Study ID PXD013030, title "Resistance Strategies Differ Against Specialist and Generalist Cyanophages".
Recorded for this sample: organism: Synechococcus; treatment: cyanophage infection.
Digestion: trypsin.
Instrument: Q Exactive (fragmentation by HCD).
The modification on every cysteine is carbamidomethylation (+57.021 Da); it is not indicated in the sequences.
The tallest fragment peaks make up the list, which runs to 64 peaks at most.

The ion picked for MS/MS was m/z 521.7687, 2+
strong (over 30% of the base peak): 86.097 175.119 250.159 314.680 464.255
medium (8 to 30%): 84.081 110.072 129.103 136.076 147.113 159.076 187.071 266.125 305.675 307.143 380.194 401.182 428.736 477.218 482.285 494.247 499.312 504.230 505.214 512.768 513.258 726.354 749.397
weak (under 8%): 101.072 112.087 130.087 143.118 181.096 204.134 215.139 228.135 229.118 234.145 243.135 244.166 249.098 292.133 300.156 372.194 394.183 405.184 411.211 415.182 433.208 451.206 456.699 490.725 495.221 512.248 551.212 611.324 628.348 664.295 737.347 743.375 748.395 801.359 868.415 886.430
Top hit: DAIDEPARR [0.99]
Molecular formula: C42H71N15O16; Monoisotopic mass: 1041.5203 Da; Share of listed intensity explained: 55%; Cleavages seen: 6 of 8; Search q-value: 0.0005; Order taken from the database: P6-R8
Marked peaks: 86.097 immonium L/I, 112.087 immonium R-NH3, 159.076 a(2), 175.119 y(1), 187.071 b(2), 229.118 ID internal, 250.159 y(4)^2+, 300.156 b(3), 305.675 y(5)-H2O^2+, 314.680 y(5)^2+, 372.194 y(6)^2+, 415.182 b(4), 428.736 y(7)^2+, 464.255 y(8)^2+, 482.285 y(4)-NH3, 499.312 y(4), 512.768 p-H2O^2+, 513.258 p-NH3^2+, 611.324 y(5)-NH3, 628.348 y(5), 726.354 y(6)-NH3, 743.375 y(6), 868.415 b(8)